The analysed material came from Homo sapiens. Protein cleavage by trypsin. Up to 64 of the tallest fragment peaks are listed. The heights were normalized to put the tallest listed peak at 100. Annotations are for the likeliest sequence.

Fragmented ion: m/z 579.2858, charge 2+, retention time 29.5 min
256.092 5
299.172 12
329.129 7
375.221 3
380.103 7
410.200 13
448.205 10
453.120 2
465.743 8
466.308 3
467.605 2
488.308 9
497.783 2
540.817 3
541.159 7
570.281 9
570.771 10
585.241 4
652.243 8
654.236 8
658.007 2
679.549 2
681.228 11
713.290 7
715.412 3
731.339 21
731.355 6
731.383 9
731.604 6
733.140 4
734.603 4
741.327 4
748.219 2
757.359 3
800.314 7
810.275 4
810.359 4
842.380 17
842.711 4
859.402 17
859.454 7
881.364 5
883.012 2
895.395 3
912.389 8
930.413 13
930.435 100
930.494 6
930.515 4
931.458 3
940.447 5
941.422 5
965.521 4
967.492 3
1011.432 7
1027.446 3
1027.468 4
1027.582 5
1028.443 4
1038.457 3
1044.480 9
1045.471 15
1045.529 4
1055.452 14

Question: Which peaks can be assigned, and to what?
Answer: {"b(3)": 299.172, "y(3)": 375.221, "b(4)-17": 410.200, "y(4)": 488.308, "precursor-18^2": 570.281, "precursor-17^2": 570.771, "y(5)": 731.339, "y(6)": 859.402, "b(7)": 912.389, "y(7)": 930.435, "y(8)-17": 1027.446, "y(8)": 1044.480}

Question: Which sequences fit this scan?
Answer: INAQY(+79.97)LEVK - 99%

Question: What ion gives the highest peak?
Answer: m/z 930.435 = y(7); the last 7 residues (AQYLEVK), charge 1+.